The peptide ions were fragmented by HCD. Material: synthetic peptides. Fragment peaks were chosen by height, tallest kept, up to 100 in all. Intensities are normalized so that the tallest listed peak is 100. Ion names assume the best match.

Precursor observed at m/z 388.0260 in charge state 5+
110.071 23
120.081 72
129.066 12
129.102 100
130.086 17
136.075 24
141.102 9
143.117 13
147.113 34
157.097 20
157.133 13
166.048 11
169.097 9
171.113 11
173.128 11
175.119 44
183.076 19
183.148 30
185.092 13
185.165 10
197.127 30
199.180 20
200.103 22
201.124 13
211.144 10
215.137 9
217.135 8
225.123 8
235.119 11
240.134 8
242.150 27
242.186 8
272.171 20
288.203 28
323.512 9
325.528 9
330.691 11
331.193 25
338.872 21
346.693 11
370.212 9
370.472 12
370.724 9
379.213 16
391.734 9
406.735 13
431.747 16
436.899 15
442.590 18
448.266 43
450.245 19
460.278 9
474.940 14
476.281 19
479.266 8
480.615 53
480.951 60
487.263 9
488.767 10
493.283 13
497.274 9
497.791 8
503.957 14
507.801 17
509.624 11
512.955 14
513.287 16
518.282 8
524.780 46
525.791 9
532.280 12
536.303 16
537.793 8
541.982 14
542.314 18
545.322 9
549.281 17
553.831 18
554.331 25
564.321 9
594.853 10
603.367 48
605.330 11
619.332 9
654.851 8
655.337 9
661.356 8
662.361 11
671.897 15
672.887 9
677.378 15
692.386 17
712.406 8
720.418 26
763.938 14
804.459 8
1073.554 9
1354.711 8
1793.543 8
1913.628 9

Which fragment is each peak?
175.119 y1
288.203 y2
553.831 y9++
603.367 y10++
671.897 y11++
448.266 y11+++
720.418 y12++
480.615 y12+++
763.938 y13++
509.624 y13+++
541.982 y14+++
200.103 b2
497.274 b5
488.767 y8-NH3++
545.322 y9-NH3++
594.853 y10-NH3++
183.076 b2-NH3
479.266 b5-H2O
110.071 imm H
480.951 y12+++ 13C
542.314 y14+++ 13C

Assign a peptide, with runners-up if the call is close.
AQLPSPHVLRHQGQVLR 99%

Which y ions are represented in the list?
y1, y2, y9, y10, y11, y12, y13 and y14.

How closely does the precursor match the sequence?
Referenced to the computed m/z of 388.0256, the error is +1.1 ppm.